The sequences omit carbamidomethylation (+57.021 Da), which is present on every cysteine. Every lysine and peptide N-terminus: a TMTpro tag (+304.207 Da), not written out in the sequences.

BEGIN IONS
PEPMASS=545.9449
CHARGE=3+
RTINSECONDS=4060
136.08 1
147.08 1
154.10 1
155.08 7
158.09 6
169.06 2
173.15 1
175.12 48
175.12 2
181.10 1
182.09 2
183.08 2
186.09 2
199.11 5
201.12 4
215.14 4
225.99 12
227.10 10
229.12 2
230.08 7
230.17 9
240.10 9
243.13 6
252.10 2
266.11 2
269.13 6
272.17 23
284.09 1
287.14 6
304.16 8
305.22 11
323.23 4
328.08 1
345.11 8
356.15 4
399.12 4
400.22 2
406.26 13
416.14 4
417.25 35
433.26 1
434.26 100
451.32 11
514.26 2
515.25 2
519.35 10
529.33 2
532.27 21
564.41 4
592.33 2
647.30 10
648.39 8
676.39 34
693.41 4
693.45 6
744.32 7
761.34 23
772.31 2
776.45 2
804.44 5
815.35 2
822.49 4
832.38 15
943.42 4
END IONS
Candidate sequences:
- ELEQANDDLER: confident, 99%
PTMs: only the fixed ones | Molecular formula: C61[13C]7H111N17[15N]2O27 | Precursor mass error: +3.4 ppm | Share of listed intensity explained: 74% | Bond coverage: 9 of 10 | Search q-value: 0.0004 | Observed mass: 1634.813 Da | Residues the ladder does not order: L2-E3
Ions assigned: 158.09 y1-NH3, 175.12 y1, 186.09 int AN, 201.12 int DL-CO, 215.14 int LE-CO, 229.12 int DL, 230.08 int ND, 243.13 int LE, 287.14 y2-NH3, 304.16 y2, 305.22 cleaved tag, 345.11 int NDD, 400.22 y3-NH3, 406.26 a1, 416.14 int ANDD, 417.25 y3, 434.26 b1, 514.26 y4-H2O, 515.25 y4-NH3, 519.35 a2, 529.33 b2-H2O, 532.27 y4, 647.30 y5, 648.39 a3, 676.39 b3, 744.32 y6-NH3, 761.34 y6, 776.45 a4, 804.44 b4, 815.35 y7-NH3, 832.38 y7, 943.42 y8-NH3

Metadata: The analysed material came from Rattus norvegicus. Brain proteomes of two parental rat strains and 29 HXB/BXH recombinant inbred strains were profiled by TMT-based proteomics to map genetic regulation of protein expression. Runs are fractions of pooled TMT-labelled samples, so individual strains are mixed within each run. For digestion, trypsin was used. Instrument = Orbitrap Fusion; fragmentation = HCD.